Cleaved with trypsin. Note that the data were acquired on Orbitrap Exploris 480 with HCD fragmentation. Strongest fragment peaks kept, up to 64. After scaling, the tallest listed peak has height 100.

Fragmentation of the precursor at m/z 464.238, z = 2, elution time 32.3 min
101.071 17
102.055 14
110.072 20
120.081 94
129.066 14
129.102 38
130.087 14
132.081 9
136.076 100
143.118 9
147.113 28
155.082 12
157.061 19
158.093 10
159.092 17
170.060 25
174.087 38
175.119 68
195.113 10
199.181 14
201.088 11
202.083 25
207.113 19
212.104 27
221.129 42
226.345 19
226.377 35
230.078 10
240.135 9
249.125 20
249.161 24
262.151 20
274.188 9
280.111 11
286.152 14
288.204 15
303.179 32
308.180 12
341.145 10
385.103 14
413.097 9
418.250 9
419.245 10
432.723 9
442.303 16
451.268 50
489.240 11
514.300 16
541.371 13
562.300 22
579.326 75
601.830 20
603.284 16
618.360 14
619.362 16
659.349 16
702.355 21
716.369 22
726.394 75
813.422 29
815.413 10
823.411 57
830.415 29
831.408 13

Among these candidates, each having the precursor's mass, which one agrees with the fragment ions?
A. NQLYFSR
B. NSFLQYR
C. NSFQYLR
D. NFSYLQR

The answer is NSFQYLR, option C. Matched b and y ions stand at 3 for A, 5 for B, 7 for C and 4 for D.

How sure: 0.99
Fragment ions: 101.07 -> Imm-Q | 120.08 -> Imm-F | 136.08 -> Imm-Y | 158.09 -> y1-NH3 | 174.09 -> a2 | 175.12 -> y1 | 202.08 -> b2 | 288.20 -> y2 | 451.27 -> y3 | 562.30 -> y4-NH3 | 579.33 -> y4 | 726.39 -> y5 | 813.42 -> y6